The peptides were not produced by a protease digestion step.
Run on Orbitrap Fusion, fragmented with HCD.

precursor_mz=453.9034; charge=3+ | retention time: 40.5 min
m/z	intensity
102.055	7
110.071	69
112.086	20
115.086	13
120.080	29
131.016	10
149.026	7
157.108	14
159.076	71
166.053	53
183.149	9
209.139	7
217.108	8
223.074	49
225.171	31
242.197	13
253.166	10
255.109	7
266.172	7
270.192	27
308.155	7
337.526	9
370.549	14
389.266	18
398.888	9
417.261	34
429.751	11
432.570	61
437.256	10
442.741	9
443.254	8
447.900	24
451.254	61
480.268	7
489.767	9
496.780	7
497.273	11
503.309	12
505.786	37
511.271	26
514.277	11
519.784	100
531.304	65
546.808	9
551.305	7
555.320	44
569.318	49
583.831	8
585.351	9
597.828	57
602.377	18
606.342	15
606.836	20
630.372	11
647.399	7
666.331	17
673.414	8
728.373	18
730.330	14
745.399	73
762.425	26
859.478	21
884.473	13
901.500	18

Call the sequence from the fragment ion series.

The precursor at m/z 453.9034 with charge 3+ has a neutral mass of 1358.688 Da.

Take water plus a proton (19.018) as the start and read the y series from the C-terminus:
y1 166.053: +147.035 = M(+15.99)
y2 223.074: +57.021 = G
y(n) 730.330: +507.256 = a stretch of undetermined residues
Remainder from the last y ion to MH+: 629.37 = a stretch of undetermined residues

b ladder as read from the N-terminus, with a proton (1.007) as the base:
b2 270.192: +269.185 = a gap (could be L/I + R, in either order)
b3 417.261: +147.069 = F
b4 531.304: +114.043 = N
b5 630.372: +99.068 = V
b6 745.399: +115.027 = D
b7 901.500: +156.101 = R

Given the precursor mass, the b ion at 901.500 and the y ion at 223.074 break bonds that are 236.13 apart: a gap (could be H + V, in either order)

Sequence with mass gaps: {269.185}FNVDR{236.13}GM(+15.99).

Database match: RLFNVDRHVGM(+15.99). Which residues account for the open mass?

269.185: RL, 269.185 by calculation
236.13: HV, 236.127 by calculation
Total: 1358.688 Da calculated, 1358.688 Da from the precursor.

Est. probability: 99%
Fragment annotation:
y1-CH4SO	102.055
immonium H	110.071
immonium R-NH3	112.086
immonium F	120.080
y2-CH4SO	159.076
y1	166.053
y2	223.074
a2	242.197
b2-NH3	253.166
b2	270.192
y5++	308.155
a3	389.266
b3	417.261
precursor-CH4SO+++	432.570
b7-NH3++	442.741
precursor-H2O+++	447.900
b7++	451.254
a4	503.309
b8-NH3++	511.271
b4-NH3	514.277
b8++	519.784
b4	531.304
y5-CH4SO	551.305
b9++	569.318
b10++	597.828
a5	602.377
b5	630.372
y6-CH4SO	666.331
b6-NH3	728.373
y6	730.330
b6	745.399
b7-NH3	884.473
b7	901.500